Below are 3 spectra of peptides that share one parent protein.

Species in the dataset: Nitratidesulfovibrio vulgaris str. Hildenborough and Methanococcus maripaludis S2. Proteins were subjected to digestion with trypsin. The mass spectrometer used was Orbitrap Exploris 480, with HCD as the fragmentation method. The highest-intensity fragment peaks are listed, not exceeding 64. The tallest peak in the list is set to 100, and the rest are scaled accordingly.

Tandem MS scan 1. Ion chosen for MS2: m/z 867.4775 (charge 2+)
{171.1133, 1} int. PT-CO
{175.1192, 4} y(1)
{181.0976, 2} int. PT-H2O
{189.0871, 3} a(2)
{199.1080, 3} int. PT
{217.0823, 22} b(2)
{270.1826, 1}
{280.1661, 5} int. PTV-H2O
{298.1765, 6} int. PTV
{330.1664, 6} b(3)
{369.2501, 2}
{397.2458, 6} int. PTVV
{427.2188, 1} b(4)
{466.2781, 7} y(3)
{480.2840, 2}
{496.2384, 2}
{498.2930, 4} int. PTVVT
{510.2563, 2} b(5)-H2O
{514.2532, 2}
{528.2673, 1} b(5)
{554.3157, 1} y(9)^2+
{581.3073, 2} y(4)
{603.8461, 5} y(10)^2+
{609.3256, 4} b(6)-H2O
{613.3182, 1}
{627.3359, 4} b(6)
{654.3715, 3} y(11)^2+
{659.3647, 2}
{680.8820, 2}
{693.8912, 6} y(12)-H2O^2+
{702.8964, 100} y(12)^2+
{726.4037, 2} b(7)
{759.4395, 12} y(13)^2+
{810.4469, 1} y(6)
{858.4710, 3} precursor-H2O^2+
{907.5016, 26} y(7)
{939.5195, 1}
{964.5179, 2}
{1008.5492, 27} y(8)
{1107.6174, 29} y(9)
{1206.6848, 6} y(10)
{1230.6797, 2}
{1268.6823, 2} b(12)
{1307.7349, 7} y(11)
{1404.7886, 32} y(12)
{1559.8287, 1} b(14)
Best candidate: SEIPTVVTPTKDYKR (prob. 0.99)

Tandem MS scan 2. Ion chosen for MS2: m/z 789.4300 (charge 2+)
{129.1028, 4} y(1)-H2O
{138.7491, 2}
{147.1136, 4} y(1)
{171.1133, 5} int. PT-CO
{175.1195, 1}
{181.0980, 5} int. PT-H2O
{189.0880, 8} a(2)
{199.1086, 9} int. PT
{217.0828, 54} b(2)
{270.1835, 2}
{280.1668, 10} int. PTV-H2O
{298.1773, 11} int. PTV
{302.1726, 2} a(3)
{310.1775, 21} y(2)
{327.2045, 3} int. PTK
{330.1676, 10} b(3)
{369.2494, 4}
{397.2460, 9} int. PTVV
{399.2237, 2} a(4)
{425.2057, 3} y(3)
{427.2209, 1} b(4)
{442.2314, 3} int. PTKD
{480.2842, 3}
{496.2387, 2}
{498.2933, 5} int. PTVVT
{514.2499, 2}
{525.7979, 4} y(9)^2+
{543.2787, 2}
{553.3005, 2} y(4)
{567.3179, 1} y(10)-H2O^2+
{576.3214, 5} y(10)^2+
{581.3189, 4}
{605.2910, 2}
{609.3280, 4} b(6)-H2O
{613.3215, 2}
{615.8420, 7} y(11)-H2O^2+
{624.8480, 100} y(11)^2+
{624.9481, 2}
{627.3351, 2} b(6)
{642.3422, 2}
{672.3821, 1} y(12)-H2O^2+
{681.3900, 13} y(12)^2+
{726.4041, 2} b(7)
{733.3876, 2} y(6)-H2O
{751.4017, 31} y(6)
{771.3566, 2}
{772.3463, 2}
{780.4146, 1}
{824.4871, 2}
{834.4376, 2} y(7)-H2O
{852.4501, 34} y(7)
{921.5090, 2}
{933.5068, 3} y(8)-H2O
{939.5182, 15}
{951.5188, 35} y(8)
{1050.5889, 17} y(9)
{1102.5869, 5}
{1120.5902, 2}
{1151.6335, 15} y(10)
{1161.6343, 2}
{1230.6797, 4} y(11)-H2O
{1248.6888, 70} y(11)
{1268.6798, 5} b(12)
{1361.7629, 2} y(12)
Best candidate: SEIPTVVTPTKDYK (prob. 0.99)

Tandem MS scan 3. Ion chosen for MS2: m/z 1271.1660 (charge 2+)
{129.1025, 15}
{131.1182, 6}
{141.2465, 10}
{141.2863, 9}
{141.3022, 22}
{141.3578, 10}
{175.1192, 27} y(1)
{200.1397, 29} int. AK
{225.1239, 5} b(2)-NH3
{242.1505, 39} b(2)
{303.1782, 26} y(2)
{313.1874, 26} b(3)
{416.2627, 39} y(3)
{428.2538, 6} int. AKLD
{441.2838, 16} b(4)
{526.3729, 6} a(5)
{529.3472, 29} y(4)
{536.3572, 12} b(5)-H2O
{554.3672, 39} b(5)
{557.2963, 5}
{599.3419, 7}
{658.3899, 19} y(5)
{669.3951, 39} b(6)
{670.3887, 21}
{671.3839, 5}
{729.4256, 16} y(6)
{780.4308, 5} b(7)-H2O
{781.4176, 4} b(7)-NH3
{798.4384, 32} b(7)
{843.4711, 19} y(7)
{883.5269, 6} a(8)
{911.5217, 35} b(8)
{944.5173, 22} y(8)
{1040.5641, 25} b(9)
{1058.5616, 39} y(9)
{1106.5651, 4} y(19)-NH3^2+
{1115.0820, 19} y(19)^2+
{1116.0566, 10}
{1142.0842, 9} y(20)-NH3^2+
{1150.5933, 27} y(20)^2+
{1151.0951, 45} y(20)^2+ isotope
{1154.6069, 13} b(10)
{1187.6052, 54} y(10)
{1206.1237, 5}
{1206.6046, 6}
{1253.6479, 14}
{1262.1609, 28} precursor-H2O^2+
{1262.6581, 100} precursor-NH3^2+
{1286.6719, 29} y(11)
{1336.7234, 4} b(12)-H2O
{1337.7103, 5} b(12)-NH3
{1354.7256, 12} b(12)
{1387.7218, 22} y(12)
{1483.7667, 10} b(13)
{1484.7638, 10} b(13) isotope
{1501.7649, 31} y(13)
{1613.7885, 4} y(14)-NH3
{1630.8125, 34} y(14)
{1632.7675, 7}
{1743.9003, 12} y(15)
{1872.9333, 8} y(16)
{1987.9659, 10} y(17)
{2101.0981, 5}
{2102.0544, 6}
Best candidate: LQAKLDEIENTVENTNAEIIQR (prob. 0.99)

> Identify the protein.
Tetrahydromethanopterin S-methyltransferase subunit G (mtrG, Q6LWY8, Methanococcus maripaludis).

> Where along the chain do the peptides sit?
SEIPTVVTPTKDYK (2-15), SEIPTVVTPTKDYKR (2-16), LQAKLDEIENTVENTNAEIIQR (17-38).

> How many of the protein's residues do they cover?
They cover 37 of 74 residues (50%).